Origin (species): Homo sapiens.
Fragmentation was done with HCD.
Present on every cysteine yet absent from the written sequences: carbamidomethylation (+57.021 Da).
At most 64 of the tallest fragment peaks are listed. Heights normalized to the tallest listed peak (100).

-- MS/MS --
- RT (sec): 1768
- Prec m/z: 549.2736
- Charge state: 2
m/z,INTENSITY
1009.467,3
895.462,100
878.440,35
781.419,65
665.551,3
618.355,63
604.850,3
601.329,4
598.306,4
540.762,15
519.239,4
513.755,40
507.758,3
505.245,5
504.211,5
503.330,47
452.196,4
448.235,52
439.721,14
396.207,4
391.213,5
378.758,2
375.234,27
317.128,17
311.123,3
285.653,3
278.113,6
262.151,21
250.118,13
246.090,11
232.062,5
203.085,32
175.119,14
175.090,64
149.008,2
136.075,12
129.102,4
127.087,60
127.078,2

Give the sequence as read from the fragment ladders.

With a charge of 2+, the precursor at m/z 549.2736 amounts to 1096.533 Da as a neutral molecule.

y series, C-terminal end first, starting from the mass of water plus a proton (19.018):
y1 175.119: +156.101 = R
y2 262.151: +87.032 = S
y3 375.234: +113.083 = L/I
y4 503.330: +128.096 = K
y5 618.355: +115.025 = D
y6 781.419: +163.064 = Y
y7 895.462: +114.043 = N
Interval from the last y ion to the full peptide (MH+): 202.08 = a gap (could be A + M, or D + S, or T + T, in either order)

b series, N-terminal residue first, counted from a proton (1.007):
b2 203.085: +202.078 = a gap (could be A + M, or D + S, or T + T, in either order)
b3 317.128: +114.043 = N

Reading, N- to C-terminus: <202.078>NYDKLSR (unresolved stretches are given as masses). L = Leu or Ile.

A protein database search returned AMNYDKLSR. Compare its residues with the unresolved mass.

202.078 = AM (calculated 202.078)
Peptide mass: 1096.534 Da (calculated).

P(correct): 0.99
Peaks accounted for:
136.075: imm Y
175.090: a2
175.119: y1
203.085: b2
246.090: int(MN)
250.118: int(NY-CO)
262.151: y2
278.113: int(NY)
317.128: b3
375.234: y3
391.213: y6++
439.721: y7-NH3++
448.235: y7++
503.330: y4
505.245: y8-NH3++
513.755: y8++
540.762: precursor-NH3++
601.329: y5-NH3
618.355: y5
781.419: y6
878.440: y7-NH3
895.462: y7
1009.467: y8-NH3